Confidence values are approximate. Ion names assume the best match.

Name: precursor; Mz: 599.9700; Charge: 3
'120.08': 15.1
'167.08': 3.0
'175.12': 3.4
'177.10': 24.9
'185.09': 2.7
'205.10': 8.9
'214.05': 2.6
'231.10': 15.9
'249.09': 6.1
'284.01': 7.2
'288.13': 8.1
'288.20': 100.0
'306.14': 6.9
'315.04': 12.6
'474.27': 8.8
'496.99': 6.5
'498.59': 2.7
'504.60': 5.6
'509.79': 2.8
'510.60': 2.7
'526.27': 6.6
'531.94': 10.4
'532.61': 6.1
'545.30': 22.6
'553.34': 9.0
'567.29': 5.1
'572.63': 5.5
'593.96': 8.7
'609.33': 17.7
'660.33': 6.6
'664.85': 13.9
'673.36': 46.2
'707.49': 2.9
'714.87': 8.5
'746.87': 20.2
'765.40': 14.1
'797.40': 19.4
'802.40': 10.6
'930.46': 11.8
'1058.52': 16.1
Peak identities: 175.12 y1 | 288.20 y2 | 474.27 y8^2+ | 509.79 y9^2+ | 545.30 y10^2+ | 609.33 y11^2+ | 673.36 y12^2+ | 746.87 y13^2+ | 797.40 y14^2+ | 531.94 y14^3+ | 205.10 b2 | 306.14 b3 | 664.85 y12-NH3^2+ | 765.40 y14-CH4SO^2+ | 288.13 b3-H2O | 177.10 a2 | 593.96 parent-H2O^3+ | 249.09 int. TM(ox) | 120.08 immonium F
Proposed sequence: GFTM(ox)QQAASLRTSDLR (prob. 0.90)
Modified residues: oxidation on M4 | Calculated monoisotopic mass: 1796.8839 Da | Explained intensity: 70% | Cleavages seen: 9 of 15 | Protein match: Retinaldehyde-binding protein 1 (RLBP1, P12271) | Position in protein: 206-221 | Taxon: Homo sapiens | Measured neutral mass: 1796.888 Da | Stretches of unproven order: G1-F2, S9-D14

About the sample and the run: Sample source (organism): Homo sapiens. Digestion enzyme: trypsin. The fragments were produced by HCD.